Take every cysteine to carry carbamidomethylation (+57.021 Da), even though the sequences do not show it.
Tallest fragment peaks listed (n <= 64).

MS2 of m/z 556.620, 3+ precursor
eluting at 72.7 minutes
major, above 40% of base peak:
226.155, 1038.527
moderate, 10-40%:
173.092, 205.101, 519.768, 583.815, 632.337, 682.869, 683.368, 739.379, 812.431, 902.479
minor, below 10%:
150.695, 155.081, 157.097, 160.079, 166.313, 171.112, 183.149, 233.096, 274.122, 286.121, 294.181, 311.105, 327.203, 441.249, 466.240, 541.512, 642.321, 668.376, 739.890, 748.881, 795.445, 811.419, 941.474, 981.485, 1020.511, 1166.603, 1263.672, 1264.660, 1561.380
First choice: ATMTPKPESGLNFFK
Chance of being right: 99%
Formula: C76H118N18O22S | Monoisotopic mass: 1666.8389 Da | Bonds covered: 10 of 14 | Protein's organism: Ramazzottius varieornatus | Residues the ladder does not order: A1-T2, S9-G10, L11-N12, F14-K15
Labelled peaks: [(155.08, "b2-18"), (171.11, "internal GL"), (173.09, "b2"), (205.10, "internal TM-28"), (226.16, "internal PK"), (233.10, "internal TM"), (286.12, "b3-18"), (294.18, "y2"), (327.20, "internal TPK"), (441.25, "y3"), (519.77, "y9^2"), (583.82, "y10^2"), (632.34, "y11^2"), (668.38, "y5"), (682.87, "y12^2"), (683.37, "y12^2+i"), (739.38, "y13-18^2"), (812.43, "y7"), (941.47, "y8"), (1020.51, "y9-18"), (1038.53, "y9"), (1263.67, "y11")]

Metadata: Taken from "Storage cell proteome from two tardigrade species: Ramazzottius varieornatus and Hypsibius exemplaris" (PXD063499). Species listed for the study: Ramazzottius varieornatus and Hypsibius exemplaris. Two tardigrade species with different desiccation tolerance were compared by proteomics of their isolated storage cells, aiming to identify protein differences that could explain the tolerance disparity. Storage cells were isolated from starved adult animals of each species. Sample conditions: material: storage cells; treatment: starved 48 h. The digesting enzyme was trypsin. Acquired on Orbitrap Exploris 480 with HCD.